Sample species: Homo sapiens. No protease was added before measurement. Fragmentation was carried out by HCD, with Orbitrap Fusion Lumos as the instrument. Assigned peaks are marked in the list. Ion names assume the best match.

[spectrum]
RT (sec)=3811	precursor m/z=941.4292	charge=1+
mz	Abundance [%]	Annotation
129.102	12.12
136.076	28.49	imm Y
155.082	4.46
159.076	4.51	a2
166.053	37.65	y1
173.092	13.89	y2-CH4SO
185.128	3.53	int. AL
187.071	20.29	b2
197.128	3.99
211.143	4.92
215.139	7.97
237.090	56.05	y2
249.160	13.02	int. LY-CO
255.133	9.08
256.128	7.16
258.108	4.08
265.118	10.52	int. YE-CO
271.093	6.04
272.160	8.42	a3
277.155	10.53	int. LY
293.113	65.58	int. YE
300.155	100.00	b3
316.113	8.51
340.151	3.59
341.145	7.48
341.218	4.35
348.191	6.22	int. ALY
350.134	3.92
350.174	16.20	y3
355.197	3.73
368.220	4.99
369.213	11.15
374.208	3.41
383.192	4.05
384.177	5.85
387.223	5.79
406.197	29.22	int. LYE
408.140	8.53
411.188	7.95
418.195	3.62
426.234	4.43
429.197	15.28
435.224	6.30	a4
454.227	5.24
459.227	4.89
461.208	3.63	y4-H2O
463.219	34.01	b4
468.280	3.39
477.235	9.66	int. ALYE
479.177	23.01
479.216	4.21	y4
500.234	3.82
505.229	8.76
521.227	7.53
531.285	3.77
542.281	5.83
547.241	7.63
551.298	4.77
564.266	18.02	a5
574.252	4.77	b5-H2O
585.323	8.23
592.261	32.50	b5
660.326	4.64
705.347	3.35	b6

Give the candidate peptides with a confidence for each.
DALYEIAM[+15.9949] 99%

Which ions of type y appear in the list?
y1, y2, y3 and y4.

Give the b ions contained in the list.
b2, b3, b4, b5 and b6.

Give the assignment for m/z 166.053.
At m/z 166.053: y1, corresponding to the last residue (M), charge 1+.